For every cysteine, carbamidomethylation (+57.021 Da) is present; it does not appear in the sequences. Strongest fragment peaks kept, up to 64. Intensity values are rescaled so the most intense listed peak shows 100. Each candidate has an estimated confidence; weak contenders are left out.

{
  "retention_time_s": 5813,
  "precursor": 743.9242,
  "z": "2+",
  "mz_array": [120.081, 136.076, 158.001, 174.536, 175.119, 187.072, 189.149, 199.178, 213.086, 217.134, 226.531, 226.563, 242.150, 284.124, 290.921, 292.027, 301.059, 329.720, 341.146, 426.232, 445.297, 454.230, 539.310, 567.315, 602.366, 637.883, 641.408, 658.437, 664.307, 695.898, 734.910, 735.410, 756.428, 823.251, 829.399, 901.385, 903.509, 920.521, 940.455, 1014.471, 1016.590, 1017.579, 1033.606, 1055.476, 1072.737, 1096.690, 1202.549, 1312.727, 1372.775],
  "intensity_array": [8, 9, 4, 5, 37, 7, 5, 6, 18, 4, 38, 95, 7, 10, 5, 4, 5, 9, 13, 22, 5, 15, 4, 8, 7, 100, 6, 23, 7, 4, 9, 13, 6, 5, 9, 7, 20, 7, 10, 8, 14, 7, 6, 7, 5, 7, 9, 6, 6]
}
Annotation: {"y11^2": 637.883, "y1": 175.119, "y5": 658.437, "a5": 426.232, "y7-NH3": 903.509, "b2": 213.086, "b5": 454.230, "y8-NH3": 1016.590, "b4": 341.146, "precursor-NH3^2": 735.410, "b3": 284.124, "imm. F": 120.081, "b6": 567.315, "internal AGL": 242.150, "internal DA": 187.072, "y10^2": 602.366, "b12": 1312.727, "y5-NH3": 641.408}
Putative peptide: PDAGLIFDTLLRR
Certainty: 99%
Also possible: none in contention
Monoisotopic mass: 1485.8304 Da; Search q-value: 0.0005; Termini: one end was not made by the enzyme

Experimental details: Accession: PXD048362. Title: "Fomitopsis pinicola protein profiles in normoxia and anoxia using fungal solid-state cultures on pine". Sample: Fomitopsis pinicola. Proteins were cut into peptides with trypsin. For these measurements the instrument was Orbitrap Exploris 480.